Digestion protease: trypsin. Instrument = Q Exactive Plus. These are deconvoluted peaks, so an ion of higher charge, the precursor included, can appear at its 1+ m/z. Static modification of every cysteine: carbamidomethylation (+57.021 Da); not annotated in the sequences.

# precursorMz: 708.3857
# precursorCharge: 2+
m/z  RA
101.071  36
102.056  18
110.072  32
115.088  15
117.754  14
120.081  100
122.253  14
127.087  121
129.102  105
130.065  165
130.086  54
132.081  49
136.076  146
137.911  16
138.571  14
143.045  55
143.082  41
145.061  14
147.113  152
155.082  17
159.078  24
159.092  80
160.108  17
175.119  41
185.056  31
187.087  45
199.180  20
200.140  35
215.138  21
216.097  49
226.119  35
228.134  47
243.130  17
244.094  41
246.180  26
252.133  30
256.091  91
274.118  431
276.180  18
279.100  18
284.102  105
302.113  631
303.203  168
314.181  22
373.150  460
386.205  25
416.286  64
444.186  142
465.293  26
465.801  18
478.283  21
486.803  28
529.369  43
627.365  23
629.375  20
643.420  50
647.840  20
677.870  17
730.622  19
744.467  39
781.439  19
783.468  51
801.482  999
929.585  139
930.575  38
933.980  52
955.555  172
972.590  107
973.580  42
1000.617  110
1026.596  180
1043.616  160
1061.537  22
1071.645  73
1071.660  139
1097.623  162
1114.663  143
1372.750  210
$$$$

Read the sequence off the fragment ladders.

The precursor has m/z 708.3857 and charge 2+, which gives a neutral mass of 1414.757 Da.

The y ions, taken from the C-terminus, build up from water plus a proton (19.018):
y1 147.113: +128.095 = K
y2 246.180: +99.067 = V
y3 303.203: +57.023 = G
y4 416.286: +113.083 = L/I
y5 529.369: +113.083 = L/I
y6 643.420: +114.051 = N
y7 744.467: +101.047 = T
y8 801.482: +57.015 = G
y9 972.590: +171.108 = K(+43.01)
y10 1043.616: +71.026 = A
y11 1114.663: +71.047 = A
End of the y ladder to MH+: 301.10 = possibly D + W

In the b series, reading runs from the N-terminus and begins at a proton (1.007):
b2 302.113: +301.106 = possibly D + W
b3 373.150: +71.037 = A
b4 444.186: +71.036 = A

From these steps alone: [301.106]AAK(carb)GTNLLGVK. Each L may be isoleucine.

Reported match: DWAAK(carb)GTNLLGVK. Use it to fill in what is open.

301.106 = DW (calculated 301.106)
Calculated mass 1414.757 Da; observed 1414.757 Da.

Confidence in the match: 90%
Ions assigned:
mz,ion
115.088,AA-28 internal
129.102,y(1)-18
130.086,y(1)-17
143.082,AA internal
147.113,y(1)
159.092,W immonium
200.140,NL-28 internal
216.097,TN internal
228.134,NL internal
246.180,y(2)
274.118,a(2)
284.102,b(2)-18
302.113,b(2)
303.203,y(3)
314.181,AAK(carb) internal
373.150,b(3)
386.205,GTNL internal
416.286,y(4)
444.186,b(4)
478.283,y(9)-17(2+)
486.803,y(9)(2+)
529.369,y(5)
643.420,y(6)
744.467,y(7)
783.468,y(8)-18
801.482,y(8)
955.555,y(9)-17
972.590,y(9)
1026.596,y(10)-17
1043.616,y(10)
1097.623,y(11)-17
1114.663,y(11)